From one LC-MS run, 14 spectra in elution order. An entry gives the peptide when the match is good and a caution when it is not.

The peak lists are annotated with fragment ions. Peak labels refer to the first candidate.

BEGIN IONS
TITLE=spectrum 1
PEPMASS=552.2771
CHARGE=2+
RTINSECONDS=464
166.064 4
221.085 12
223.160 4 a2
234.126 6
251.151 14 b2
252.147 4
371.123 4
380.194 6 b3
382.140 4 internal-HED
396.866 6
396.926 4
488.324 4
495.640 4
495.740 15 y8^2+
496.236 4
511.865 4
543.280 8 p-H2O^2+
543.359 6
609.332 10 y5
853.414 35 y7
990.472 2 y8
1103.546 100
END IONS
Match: LHEDGTIYR (0.99)
Mass error: -1.0 ppm
Bonds covered: 4 of 8

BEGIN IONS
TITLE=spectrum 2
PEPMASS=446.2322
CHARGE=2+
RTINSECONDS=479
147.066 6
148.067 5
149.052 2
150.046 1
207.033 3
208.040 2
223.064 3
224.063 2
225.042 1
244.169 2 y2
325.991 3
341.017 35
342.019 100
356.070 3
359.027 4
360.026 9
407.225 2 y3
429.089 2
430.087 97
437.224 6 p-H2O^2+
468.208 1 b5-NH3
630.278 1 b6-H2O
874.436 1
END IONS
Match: QDGAIYPK (0.90)
Mass error: +0.1 ppm
Bonds covered: 2 of 7

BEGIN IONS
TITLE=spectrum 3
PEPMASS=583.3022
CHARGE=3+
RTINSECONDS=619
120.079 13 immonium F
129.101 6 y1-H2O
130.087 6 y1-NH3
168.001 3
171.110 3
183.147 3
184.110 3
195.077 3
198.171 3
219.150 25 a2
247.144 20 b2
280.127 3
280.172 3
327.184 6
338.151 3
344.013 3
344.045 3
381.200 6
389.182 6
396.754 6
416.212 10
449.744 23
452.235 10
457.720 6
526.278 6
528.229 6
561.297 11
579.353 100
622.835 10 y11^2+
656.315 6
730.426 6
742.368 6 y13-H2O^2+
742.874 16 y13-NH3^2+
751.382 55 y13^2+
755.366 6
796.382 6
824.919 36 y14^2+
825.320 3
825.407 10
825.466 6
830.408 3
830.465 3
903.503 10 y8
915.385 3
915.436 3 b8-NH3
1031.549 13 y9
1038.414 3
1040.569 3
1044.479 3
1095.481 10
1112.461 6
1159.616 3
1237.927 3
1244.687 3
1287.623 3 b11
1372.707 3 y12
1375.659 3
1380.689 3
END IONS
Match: VFEQNVQSQVQKGEK (0.99)
Mass error: -3.0 ppm
Bonds covered: 7 of 14

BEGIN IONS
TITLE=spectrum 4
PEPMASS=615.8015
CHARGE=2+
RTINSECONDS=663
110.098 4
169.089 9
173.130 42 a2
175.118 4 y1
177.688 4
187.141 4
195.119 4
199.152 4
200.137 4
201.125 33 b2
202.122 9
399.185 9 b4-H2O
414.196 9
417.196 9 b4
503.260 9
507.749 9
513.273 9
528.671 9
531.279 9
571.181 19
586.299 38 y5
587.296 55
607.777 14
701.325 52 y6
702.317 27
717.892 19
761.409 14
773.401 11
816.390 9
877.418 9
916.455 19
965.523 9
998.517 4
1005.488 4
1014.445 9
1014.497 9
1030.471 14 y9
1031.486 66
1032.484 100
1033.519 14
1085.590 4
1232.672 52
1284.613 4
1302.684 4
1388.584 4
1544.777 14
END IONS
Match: TVDTIDPENAR (0.99)
Mass error: -0.3 ppm
Bonds covered: 5 of 10

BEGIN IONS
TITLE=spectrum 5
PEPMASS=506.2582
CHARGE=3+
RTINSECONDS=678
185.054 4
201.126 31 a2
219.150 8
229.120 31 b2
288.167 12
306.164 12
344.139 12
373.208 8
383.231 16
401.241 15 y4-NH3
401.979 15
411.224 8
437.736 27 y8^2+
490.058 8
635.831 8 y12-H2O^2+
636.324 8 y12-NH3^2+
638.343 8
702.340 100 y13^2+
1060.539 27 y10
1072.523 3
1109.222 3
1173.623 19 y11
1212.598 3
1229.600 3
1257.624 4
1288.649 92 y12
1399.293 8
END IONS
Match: LDDLADERGNGTLK (0.90)
Mass error: -0.1 ppm
Bonds covered: 5 of 13

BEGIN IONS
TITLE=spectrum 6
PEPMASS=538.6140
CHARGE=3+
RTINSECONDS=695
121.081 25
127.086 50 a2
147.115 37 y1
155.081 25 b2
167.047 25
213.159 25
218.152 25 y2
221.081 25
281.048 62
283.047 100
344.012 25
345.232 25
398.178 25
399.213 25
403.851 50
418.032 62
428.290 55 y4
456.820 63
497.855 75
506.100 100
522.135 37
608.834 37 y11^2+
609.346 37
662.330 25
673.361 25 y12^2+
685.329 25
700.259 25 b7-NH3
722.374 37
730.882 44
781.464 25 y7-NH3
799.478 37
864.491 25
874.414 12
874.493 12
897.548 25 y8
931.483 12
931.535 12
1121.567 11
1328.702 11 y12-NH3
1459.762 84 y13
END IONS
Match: GPNEGDFVQNKPLAK (0.99)
Mass error: -0.5 ppm
Bonds covered: 7 of 14

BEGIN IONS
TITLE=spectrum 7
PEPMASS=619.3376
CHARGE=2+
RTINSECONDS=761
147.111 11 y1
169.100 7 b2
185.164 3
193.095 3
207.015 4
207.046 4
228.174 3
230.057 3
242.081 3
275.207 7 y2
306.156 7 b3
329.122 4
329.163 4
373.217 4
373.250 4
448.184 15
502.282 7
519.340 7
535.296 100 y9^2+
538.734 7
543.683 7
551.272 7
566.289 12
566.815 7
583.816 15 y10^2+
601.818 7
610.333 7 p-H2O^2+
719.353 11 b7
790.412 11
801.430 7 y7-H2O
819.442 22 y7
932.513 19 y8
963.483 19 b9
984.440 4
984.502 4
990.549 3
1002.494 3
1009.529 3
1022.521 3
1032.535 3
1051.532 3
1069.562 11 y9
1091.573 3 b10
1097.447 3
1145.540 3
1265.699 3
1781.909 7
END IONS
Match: APHLDANPFKK (0.99)
Mass error: -0.7 ppm
Bonds covered: 7 of 10

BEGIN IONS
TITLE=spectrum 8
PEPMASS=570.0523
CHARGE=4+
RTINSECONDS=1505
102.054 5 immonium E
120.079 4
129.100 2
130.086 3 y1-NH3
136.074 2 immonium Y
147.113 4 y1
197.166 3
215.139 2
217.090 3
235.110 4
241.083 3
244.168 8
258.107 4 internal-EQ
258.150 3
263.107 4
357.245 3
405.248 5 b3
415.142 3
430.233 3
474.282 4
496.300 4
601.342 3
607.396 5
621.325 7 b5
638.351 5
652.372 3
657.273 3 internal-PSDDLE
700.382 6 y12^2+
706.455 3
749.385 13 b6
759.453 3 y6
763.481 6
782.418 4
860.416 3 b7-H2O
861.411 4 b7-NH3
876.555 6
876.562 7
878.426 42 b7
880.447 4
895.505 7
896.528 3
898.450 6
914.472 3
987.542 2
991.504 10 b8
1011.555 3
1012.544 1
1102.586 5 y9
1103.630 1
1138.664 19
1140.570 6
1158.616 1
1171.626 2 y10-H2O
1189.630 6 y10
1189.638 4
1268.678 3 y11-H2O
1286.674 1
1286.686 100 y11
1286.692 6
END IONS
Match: KYISEQEIPSDDLEKLIEK (0.99)
Mass error: +0.6 ppm
Bonds covered: 9 of 18

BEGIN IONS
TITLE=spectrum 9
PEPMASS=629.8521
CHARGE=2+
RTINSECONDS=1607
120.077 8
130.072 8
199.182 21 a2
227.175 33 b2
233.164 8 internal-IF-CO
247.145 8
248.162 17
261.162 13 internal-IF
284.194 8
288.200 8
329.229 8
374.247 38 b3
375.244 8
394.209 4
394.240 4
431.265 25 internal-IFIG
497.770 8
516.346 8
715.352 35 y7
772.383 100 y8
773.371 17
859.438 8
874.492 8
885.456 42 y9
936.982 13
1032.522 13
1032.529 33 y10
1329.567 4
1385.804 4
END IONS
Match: IIFIGPPGSAMR (0.45); or ILFIGPPGSAMR (0.45)
I/L variants: identical fragment masses.

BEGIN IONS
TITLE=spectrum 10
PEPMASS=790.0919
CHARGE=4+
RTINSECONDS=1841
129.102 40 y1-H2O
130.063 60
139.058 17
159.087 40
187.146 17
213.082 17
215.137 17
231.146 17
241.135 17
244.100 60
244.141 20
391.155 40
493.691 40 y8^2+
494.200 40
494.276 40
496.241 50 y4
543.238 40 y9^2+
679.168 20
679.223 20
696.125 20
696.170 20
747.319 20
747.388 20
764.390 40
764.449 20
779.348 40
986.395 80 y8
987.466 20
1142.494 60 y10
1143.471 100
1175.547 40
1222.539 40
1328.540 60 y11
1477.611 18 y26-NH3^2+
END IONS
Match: ADTSSISHAYSTSSWTFWGVC[Carbamidomethyl]QSDDFSK (0.60)

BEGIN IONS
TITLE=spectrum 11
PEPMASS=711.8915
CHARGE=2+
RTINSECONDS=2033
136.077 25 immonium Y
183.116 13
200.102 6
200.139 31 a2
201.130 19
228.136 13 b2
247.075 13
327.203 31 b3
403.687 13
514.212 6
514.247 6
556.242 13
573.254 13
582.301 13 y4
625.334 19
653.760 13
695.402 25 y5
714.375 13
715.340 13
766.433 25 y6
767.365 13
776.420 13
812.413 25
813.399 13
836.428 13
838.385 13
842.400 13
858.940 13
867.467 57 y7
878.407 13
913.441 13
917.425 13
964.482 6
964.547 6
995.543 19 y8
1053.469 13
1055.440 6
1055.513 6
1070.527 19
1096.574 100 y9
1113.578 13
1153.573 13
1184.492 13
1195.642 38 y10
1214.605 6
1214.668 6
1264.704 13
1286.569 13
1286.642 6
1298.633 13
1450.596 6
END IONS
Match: NLVTQTALYIMR (0.99)
Mass error: -1.1 ppm
Bonds covered: 7 of 11

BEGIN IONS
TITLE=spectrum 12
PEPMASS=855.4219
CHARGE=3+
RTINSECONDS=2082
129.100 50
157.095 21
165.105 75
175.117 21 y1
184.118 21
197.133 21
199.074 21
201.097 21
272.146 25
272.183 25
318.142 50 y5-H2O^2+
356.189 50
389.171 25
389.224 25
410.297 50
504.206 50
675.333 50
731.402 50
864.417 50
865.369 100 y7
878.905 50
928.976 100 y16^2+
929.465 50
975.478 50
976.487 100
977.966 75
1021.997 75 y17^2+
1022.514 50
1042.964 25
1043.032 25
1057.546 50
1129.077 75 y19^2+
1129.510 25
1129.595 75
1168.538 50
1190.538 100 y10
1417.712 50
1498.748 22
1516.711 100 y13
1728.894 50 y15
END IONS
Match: FC[Carbamidomethyl]TLWQLVPTKPLDPDSDEFR (0.90)
Mass error: +0.8 ppm
Bonds covered: 8 of 20

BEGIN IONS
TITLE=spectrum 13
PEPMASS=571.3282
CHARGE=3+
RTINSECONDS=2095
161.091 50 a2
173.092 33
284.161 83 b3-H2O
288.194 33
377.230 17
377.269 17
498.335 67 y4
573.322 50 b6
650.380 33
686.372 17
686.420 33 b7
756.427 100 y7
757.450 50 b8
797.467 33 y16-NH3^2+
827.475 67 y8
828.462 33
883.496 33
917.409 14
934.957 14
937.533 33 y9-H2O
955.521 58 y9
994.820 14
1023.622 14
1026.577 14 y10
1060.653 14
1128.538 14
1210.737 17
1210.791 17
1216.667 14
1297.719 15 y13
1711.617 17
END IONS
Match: TSLISALAQASGNPLIR (0.90)
Mass error: -0.0 ppm
Bonds covered: 7 of 16

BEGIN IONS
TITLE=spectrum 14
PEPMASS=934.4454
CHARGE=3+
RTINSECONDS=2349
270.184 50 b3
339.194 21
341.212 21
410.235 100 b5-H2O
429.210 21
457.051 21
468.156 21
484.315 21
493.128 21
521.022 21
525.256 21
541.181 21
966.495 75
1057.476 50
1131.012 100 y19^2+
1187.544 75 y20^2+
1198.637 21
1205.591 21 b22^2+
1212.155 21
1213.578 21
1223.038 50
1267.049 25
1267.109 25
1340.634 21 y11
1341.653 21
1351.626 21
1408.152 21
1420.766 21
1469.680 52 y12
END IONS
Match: GIVSALIDDGLDYESEDLKDNFNMK (0.90)
Mass error: +1.1 ppm
Bonds covered: 6 of 24

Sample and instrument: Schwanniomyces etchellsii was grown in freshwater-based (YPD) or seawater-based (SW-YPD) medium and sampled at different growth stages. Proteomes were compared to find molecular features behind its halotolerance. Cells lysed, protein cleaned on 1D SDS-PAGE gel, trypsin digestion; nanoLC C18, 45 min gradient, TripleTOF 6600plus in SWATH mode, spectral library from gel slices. Conditions of this sample: organism: Schwanniomyces etchellsii; strain: CECT 11406; material: yeast cells. Digestion was done with trypsin. The peptides were measured on TripleTOF 6600+.